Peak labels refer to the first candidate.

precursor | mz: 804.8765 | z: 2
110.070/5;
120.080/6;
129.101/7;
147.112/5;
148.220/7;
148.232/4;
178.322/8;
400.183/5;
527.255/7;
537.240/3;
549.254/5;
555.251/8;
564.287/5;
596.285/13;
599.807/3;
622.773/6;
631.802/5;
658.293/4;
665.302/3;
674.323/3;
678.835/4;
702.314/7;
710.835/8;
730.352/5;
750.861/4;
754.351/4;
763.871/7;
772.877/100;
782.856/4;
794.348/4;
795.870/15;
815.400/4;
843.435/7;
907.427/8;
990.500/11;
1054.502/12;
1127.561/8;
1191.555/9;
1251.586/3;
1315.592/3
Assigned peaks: y1 +K (147.112); y5 (665.302); y6 +E (794.348); y7 +L (907.427); y8 +F (1054.502); y9 +H (1191.555); y9^2 (596.285); y10^2 +A (631.802); y12^2 +GT (710.835); y13^2 +S (754.351); b6 (555.251); b7 +F (702.314); b8 +L (815.400); b10^2 +EH[Oxidation] (549.254); b11^2 +M[Oxidation] (622.773); b12 +A (1315.592); b12^2 (658.293); y1-H2O (129.101); y6-CH4SO (730.352); y7-CH4SO (843.435); y8-CH4SO (990.500); y9-CH4SO (1127.561); y9-CH4SO^2 (564.287); y10-CH4SO^2 (599.807); y12-CH4SO^2 (678.835); b5-H2O (400.183); b6-H2O (537.240); a6 (527.255); a7 (674.323); precursor-CH4SO^2 (772.877); precursor-H2O^2 (795.870); imm H (110.070); imm F (120.080)
Top candidate: TSGTAHFLEH[Oxidation]M[Oxidation]AFK
Confidence: very likely
Other candidates: n/a
Modifications: oxidation on H10 and oxidation on M11
Elemental formula: C71H105N19O22S
Mass error: -1.1 ppm
Cleavages seen: 12 of 13
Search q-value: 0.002
Order taken from the database: G3-T4

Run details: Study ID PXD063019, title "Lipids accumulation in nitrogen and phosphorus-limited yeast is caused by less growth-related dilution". The study covers Yarrowia lipolytica and Rhodotorula toruloides. Recorded for this sample: strain: IFO0880; material: cells; method: label-free data-dependent acquisition, Orbitrap Fusion Lumos. The digestion used trypsin. Which fragmentation method? HCD.